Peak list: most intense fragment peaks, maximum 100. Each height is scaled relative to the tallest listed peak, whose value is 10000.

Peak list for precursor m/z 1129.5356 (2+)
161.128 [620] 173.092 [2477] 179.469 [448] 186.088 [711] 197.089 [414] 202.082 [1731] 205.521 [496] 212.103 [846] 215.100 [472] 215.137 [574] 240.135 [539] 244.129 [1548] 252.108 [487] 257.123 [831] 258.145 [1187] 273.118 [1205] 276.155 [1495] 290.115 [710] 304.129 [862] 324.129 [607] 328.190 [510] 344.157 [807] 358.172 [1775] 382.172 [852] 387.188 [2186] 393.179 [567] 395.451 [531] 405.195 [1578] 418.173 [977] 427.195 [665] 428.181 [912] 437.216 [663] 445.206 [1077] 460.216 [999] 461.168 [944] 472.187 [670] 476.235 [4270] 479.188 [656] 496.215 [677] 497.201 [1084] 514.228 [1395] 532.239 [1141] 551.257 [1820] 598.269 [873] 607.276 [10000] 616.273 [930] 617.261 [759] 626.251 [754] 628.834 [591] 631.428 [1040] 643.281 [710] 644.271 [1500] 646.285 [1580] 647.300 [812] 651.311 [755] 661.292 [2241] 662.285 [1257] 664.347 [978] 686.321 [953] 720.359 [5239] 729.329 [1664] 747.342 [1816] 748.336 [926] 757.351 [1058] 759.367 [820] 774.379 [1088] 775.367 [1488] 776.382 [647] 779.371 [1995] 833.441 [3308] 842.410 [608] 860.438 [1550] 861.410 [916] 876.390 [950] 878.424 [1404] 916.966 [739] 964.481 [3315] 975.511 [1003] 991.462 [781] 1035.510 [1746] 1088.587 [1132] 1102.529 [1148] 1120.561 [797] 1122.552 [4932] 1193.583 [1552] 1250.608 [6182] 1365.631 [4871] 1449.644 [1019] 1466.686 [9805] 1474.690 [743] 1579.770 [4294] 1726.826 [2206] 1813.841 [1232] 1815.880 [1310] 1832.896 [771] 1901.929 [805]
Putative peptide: TAANSSFLTDGASAMLIMAEEK
Probability: 99%
Monoisotopic mass: 2257.0606 Da
Precursor mass error: -1.8 ppm
Intensity explained: 64%
Protein: Trifunctional enzyme subunit beta, mitochondrial (HADHB, P55084)
Protein positions: 304-325
Observed mass: 2257.057 Da
Cleavage: one end was not made by the enzyme
Residues the ladder does not order: T1-A2, E21-K22
Ions assigned: b2 173.092, int AN 186.088, int NS 202.082, int LT 215.137, b3 244.129, int AAN 257.123, y2-H2O 258.145, int ANS 273.118, y2 276.155, int SAM 290.115, int AANS 344.157, b4 358.172, y3-H2O 387.188, y3 405.195, b5-H2O 427.195, b5-NH3 428.181, b5 445.206, int MAEE 461.168, y4 476.235, b6-H2O 514.228, b6 532.239, y5 607.276, b7-H2O 661.292, b7-NH3 662.285, y6 720.359, b8-H2O 774.379, b8-NH3 775.367, y7 833.441, y8 964.481, y9 1035.510, y10 1122.552, y11 1193.583, y12 1250.608, y13 1365.631, y14-NH3 1449.644, y14 1466.686, y15 1579.770, y16 1726.826

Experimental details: In terms of species, the sample is from Homo sapiens. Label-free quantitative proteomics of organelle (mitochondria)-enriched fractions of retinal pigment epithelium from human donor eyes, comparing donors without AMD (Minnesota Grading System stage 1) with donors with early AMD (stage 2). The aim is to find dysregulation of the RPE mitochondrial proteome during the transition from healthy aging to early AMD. The sample: material: retinal pigment epithelium, organelle-enriched fraction; clinical group: early AMD (Minnesota Grading System stage 2). The peptides come from proteins digested with trypsin. These spectra were measured on Orbitrap Fusion Lumos.